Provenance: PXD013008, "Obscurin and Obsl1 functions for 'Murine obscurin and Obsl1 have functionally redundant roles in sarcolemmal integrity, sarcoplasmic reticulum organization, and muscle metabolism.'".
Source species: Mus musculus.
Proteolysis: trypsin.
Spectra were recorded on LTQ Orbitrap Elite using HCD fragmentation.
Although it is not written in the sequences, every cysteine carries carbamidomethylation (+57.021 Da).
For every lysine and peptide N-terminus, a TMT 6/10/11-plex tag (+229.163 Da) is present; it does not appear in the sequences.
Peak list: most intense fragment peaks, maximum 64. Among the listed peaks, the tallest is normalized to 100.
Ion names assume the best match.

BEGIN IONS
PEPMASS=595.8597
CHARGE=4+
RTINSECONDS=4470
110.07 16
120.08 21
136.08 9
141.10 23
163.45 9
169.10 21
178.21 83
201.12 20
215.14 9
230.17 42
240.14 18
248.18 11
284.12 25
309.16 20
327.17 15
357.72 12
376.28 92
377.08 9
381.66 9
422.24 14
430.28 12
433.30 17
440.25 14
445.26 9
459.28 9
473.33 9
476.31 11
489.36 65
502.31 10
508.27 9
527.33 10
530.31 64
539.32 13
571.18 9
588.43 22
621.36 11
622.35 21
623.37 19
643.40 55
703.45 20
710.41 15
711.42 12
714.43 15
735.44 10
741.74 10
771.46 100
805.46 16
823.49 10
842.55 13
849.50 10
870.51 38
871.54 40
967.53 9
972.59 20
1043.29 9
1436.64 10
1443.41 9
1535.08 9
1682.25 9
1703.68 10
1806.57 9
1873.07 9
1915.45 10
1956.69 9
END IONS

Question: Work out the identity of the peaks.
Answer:
ion	m/z
y1 +K	376.28
y2 +I	489.36
y3 +V	588.43
y4 +D	703.45
y6 +PA	871.54
y7 +T	972.59
b3 +TAG	459.28
b4 +A	530.31
b5 +L	643.40
b6 +A	714.43
b7 +G	771.46
b8 +V	870.51
y8-H2O²⁺	527.33
internal PA-CO	141.10
internal PA	169.10
internal SL	201.12
internal PAA	240.14
internal PAD	284.12
internal PAAS	327.17
internal PAASL	440.25
cleaved tag	230.17

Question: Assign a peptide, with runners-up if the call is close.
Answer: TAGALAGVPAASLVTPADVIK (prob. 99%)

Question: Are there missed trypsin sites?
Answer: No missed sites.

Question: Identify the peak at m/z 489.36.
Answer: The identity of the m/z 489.36 peak is y2: the last 2 residues (IK), charge 1+.